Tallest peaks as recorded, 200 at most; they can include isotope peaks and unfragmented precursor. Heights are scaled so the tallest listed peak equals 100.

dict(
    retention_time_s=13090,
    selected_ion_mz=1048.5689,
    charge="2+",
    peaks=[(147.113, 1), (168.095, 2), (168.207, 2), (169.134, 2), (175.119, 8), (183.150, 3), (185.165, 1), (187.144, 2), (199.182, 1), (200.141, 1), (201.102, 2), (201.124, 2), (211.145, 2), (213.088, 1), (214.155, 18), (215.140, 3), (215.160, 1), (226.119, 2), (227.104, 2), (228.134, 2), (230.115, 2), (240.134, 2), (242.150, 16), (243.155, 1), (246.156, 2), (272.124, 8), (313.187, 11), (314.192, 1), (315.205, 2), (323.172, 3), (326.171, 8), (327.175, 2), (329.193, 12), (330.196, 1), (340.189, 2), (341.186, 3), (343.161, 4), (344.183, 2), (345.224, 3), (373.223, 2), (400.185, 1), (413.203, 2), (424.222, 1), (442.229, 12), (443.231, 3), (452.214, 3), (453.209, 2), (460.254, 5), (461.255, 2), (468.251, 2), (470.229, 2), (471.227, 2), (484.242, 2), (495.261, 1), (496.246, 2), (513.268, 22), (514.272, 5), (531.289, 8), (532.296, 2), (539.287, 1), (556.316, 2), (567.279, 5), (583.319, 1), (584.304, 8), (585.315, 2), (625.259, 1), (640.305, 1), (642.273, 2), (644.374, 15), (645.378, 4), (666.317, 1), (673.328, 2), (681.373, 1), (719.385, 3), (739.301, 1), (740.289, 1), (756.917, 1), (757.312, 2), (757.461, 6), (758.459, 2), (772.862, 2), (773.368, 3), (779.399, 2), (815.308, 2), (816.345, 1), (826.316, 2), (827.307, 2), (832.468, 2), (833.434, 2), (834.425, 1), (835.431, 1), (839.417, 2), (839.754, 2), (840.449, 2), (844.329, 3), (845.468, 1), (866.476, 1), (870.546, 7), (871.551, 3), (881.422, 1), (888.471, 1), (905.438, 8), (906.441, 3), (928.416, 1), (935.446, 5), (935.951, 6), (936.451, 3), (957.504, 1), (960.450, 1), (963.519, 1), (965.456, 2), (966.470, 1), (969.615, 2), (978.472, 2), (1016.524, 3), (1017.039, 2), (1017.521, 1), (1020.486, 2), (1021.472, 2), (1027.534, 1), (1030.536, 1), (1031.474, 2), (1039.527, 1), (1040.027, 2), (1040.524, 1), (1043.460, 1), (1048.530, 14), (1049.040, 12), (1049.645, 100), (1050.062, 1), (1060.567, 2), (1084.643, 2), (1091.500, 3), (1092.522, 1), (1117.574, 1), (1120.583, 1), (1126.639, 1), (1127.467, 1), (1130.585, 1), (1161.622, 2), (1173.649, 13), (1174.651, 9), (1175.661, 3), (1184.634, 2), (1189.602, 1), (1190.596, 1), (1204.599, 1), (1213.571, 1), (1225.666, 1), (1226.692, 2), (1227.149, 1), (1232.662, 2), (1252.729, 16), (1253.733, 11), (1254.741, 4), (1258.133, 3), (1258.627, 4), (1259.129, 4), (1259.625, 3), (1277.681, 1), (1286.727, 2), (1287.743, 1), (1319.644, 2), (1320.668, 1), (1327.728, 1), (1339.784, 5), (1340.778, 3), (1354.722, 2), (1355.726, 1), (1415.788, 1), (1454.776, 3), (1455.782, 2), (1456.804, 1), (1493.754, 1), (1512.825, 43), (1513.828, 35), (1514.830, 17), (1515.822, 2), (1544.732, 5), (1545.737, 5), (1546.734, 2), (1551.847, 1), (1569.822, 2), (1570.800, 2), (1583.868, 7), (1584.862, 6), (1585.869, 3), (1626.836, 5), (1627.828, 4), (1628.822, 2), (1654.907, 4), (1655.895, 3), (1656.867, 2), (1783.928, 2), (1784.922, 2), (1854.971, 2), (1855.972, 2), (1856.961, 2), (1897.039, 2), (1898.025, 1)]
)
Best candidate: [Carbamidomethyl]-AIAEAAPELPLMLYNIPGR
Probability: 0.70
Could also be: -
Precursor neutral mass: 2095.123 Da
What each peak is: 175.12: y1; 183.15: int. LP-CO; 200.14: int. NI-CO; 211.15: int. LP; 214.16: a2; 215.16: a2 M+1; 227.10: int. PE; 228.13: int. NI; 240.13: int. AAP; 242.15: b2; 243.16: b2 M+1; 272.12: int. AEA; 313.19: b3; 314.19: b3 M+1; 329.19: y3; 330.20: y3 M+1; 340.19: int. PEL; 343.16: int. AEAA; 424.22: b4-H2O; 442.23: b4; 443.23: b4 M+1; 495.26: b5-H2O; 513.27: b5; 514.27: b5 M+1; 539.29: y5-NH3; 556.32: y5; 584.30: b6; 719.39: y6; 756.92: y13^2; 832.47: y7; 963.52: y8; 1173.65: y10; 1174.65: y10 M+1; 1175.66: y10 M+2; 1286.73: y11; 1415.79: y12; 1512.83: y13; 1513.83: y13 M+1; 1514.83: y13 M+2; 1515.82: y13 M+3; 1583.87: y14; 1584.86: y14 M+1; 1585.87: y14 M+2; 1654.91: y15; 1783.93: y16; 1784.92: y16 M+1; 1854.97: y17; 1855.97: y17 M+1; 1856.96: y17 M+2

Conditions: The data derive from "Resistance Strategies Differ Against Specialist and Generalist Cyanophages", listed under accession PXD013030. Experimental condition: organism: Synechococcus; treatment: cyanophage infection. Proteolysis: trypsin. How were the spectra acquired? On Q Exactive, using HCD.